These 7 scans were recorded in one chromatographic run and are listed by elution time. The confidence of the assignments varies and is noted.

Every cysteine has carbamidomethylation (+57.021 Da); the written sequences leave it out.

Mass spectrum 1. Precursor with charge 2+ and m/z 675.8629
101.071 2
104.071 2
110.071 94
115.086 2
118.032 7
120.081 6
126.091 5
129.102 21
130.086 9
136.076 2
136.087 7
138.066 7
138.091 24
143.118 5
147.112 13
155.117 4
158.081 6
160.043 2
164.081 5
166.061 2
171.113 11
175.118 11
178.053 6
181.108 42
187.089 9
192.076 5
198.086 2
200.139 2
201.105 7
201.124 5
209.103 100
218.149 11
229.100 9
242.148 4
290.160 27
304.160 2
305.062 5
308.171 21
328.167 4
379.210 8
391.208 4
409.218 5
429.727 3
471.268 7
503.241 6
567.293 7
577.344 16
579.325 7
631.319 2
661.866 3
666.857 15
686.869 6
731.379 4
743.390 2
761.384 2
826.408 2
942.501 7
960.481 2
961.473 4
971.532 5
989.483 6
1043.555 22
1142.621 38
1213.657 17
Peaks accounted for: immonium H = 110.071 | y1-H2O = 129.102 | y1-NH3 = 130.086 | internal AV-CO = 143.118 | y1 = 147.112 | internal AV = 171.113 | a2 = 181.108 | y2-H2O = 200.139 | internal PM-CO = 201.105 | y2-NH3 = 201.124 | b2 = 209.103 | y2 = 218.149 | internal PM = 229.100 | b3-H2O = 290.160 | b3 = 308.171 | internal PMV = 328.167 | b4-H2O = 391.208 | b4 = 409.218 | b10(2+) = 503.241 | b11(2+) = 567.293 | precursor-H2O(2+) = 666.857 | y9 = 942.501 | y10 = 1043.555 | y11 = 1142.621 | y12 = 1213.657
Sequences that fit:
#1 HAVTE[Dehydrated]ASPMVKAK, probability 0.60
#2 HAVTEAS[Dehydrated]PMVKAK, probability 0.20
The site of the modification is ambiguous.

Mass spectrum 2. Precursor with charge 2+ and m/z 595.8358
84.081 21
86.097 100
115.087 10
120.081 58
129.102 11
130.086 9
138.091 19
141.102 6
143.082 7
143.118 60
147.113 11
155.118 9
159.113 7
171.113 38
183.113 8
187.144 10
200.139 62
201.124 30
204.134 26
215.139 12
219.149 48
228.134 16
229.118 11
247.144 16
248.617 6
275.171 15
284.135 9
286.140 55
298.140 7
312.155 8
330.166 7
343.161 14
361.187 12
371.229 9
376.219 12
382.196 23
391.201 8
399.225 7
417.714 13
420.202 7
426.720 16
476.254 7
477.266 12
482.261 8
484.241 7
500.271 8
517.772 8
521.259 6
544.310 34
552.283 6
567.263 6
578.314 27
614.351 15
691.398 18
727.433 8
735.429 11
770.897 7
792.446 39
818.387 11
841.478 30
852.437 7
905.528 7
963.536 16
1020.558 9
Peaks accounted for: none made
Sequences that fit: no confident match

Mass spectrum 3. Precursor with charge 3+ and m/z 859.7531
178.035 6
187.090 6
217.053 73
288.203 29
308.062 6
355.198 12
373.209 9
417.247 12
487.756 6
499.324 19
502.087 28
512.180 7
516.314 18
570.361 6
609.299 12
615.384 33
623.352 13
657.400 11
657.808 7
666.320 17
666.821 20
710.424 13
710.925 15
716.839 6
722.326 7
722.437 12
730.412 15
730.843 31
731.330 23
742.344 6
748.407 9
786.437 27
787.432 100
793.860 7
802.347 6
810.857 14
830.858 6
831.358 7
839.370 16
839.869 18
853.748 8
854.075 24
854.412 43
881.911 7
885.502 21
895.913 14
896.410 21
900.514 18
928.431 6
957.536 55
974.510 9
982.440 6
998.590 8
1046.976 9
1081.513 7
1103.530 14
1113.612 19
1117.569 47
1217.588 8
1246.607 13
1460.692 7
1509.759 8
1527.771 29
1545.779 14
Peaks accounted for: y2 = 288.203 | b3-H2O = 355.198 | b3 = 373.209 | y3 = 417.247 | b8(2+) = 487.756 | y4 = 516.314 | b10(2+) = 609.299 | y5 = 615.384 | b5 = 623.352 | b11-NH3(2+) = 657.808 | b11(2+) = 666.320 | b11(2+) iso1 = 666.821 | b12-NH3(2+) = 722.326 | y6 = 730.412 | b12(2+) = 730.843 | y7 = 787.432 | y14-NH3(2+) = 793.860 | b13-NH3(2+) = 802.347 | b13(2+) = 810.857 | b14-NH3(2+) = 830.858 | b14-NH3(2+) iso1 = 831.358 | b14(2+) = 839.370 | b14(2+) iso1 = 839.869 | precursor-H2O(3+) = 853.748 | precursor-NH3(3+) = 854.075 | precursor-NH3(3+) iso1 = 854.412 | b15(2+) = 895.913 | b15(2+) iso1 = 896.410 | y8 = 900.514 | y9 = 957.536 | b8 = 974.510 | y10 = 1117.569 | b10 = 1217.588 | y11 = 1246.607 | b12 = 1460.692
Sequences that fit:
#1 TTK[Acetyl]LHVHDENNECGIGDVVEIR, probability 0.80
#2 [Acetyl]-TTKLHVHDENNECGIGDVVEIR, probability 0.10
The site of the modification is ambiguous.

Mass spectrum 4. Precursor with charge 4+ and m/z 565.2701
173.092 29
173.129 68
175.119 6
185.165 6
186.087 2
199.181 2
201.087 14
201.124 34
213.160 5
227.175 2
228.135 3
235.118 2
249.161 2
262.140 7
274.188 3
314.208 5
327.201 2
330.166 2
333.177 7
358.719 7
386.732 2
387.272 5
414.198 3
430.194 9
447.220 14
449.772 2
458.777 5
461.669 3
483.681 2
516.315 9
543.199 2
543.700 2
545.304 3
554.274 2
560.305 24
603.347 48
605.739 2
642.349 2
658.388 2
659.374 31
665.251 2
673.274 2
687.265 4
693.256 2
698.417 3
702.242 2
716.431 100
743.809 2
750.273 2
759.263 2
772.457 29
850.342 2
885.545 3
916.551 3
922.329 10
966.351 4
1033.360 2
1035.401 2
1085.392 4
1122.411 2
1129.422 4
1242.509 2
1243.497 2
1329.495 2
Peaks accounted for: a2 = 173.092 | b2 = 201.087 | y2 = 262.140 | internal VLN = 327.201 | y3 = 333.177 | y7(2+) = 386.732 | internal LNAD = 414.198 | y4-NH3 = 430.194 | y4 = 447.220 | y5 = 560.305 | b11(2+) = 605.739 | y6-NH3 = 642.349 | y6 = 659.374 | b12(2+) = 687.265 | b13(2+) = 743.809 | y7 = 772.457 | y8 = 885.545
Sequences that fit:
#1 AEYTPHVDTGDYIIVLNADK with an aluminium ion in place of three protons (+23.958 Da) (unlocalised), probability 0.40

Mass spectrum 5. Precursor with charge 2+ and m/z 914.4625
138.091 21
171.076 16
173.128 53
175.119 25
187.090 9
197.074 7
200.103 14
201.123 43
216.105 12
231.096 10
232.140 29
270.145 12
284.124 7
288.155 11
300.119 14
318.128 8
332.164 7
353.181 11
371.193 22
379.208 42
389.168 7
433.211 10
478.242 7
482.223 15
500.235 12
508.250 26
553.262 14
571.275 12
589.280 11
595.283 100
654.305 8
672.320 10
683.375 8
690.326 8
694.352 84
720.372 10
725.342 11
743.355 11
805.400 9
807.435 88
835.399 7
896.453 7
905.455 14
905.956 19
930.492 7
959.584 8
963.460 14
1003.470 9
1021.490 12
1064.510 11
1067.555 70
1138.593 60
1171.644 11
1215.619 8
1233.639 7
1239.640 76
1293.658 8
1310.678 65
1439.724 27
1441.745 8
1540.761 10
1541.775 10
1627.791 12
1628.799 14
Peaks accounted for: y1 = 175.119 | y2 = 232.140 | internal SLS-H2O = 270.145 | internal SLS = 288.155 | internal STE-H2O = 300.119 | internal STE = 318.128 | b3 = 332.164 | y3 = 379.208 | internal STEA = 389.168 | y4 = 508.250 | y5 = 595.283 | y6 = 694.352 | y7 = 807.435 | precursor-NH3(2+) = 905.455 | precursor-NH3(2+) iso1 = 905.956 | b10-NH3 = 1003.470 | b12-NH3 = 1215.619
Sequences that fit:
#1 MSLSTEATAKIVSEFGR isolated at M+1, probability 0.90

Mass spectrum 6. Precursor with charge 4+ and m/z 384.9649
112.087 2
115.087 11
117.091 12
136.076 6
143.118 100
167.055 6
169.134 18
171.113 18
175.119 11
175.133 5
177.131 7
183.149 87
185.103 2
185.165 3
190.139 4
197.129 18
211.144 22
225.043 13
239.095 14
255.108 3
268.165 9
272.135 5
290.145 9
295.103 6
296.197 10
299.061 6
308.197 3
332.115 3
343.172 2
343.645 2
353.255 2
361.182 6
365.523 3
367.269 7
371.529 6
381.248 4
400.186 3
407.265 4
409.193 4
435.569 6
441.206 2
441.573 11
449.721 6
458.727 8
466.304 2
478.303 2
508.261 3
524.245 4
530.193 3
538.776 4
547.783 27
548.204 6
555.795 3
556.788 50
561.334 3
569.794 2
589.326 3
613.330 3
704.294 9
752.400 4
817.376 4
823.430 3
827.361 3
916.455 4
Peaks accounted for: none made
Sequences that fit: unknown

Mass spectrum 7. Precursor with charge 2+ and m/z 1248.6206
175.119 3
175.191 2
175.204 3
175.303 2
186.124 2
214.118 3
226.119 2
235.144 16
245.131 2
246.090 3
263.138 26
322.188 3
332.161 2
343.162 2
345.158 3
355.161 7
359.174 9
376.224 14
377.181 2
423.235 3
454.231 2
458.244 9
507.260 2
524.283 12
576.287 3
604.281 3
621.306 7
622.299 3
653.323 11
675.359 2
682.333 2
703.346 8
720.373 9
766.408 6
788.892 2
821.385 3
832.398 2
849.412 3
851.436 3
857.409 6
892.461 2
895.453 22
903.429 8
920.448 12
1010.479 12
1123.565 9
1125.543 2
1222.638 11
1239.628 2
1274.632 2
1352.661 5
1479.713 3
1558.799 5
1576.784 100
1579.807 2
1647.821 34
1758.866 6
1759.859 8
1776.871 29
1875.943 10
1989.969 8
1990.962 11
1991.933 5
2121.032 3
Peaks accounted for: y1 = 175.119 | internal NV-CO = 186.124 | internal NV = 214.118 | internal PQ = 226.119 | a2 = 235.144 | b2-H2O = 245.131 | internal MN = 246.090 | b2 = 263.138 | y2 = 322.188 | internal NVE = 343.162 | internal MNV = 345.158 | internal PQE = 355.161 | internal LMN = 359.174 | b3 = 376.224 | y3 = 423.235 | internal PQEV = 454.231 | internal VLMN = 458.244 | b4 = 507.260 | y4 = 524.283 | b5-NH3 = 604.281 | b5 = 621.306 | y5 = 653.323 | b6-NH3 = 703.346 | b6 = 720.373 | y6 = 766.408 | y13(2+) = 788.892 | b7-NH3 = 832.398 | b7 = 849.412 | a8 = 892.461 | y7 = 895.453 | b8-NH3 = 903.429 | b8 = 920.448 | y8 = 1010.479 | y9 = 1123.565 | y10 = 1222.638 | precursor-H2O(2+) = 1239.628 | y12 = 1479.713 | y13-H2O = 1558.799 | y13 = 1576.784 | y14 = 1647.821 | y15-H2O = 1758.866 | y15-NH3 = 1759.859 | y15 = 1776.871 | y16 = 1875.943 | y17 = 1989.969 | y17 iso1 = 1990.962 | y18 = 2121.032
Sequences that fit:
#1 YVLMNVEAPQEVIDELETTFR, probability 0.99

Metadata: Sample conditions: method: data-dependent acquisition. Digestion enzyme: trypsin. Fragmentation type: HCD.